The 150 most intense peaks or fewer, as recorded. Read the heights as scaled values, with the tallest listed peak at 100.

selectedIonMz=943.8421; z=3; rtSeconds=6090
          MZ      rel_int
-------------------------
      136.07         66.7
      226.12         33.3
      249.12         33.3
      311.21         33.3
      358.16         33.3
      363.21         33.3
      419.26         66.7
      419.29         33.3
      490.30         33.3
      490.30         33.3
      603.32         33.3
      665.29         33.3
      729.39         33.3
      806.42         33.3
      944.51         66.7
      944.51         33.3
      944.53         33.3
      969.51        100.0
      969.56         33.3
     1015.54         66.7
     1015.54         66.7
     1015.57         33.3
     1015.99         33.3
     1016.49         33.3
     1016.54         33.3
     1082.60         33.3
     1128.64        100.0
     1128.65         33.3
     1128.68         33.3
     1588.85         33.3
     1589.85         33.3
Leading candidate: APGLGQYISGAILFEETLYQSTASGKK
Certainty: 0.90
Modifications: none
Chemical formula: C128H201N31O41
Calculated mass: 2828.4596 Da
Precursor mass error: +15.8 ppm
Backbone bonds with an ion: 7 of 26
Neutral mass: 2828.504 Da
Cleavage: one end was not made by the enzyme
Order not shown by the fragments: A1-G3, L4-A11, I12-T17, Q20-T22, S24-K27
Interpreted peaks: 419.26 [y4], 490.30 [y5], 806.42 [y8], 969.51 [y9], 1082.60 [y10], 226.12 [b3], 1015.54 [b11]

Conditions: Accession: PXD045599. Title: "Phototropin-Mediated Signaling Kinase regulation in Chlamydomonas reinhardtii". Biological source: Chlamydomonas reinhardtii. The proteins underwent trypsin digestion. The peptides were measured on TripleTOF 5600.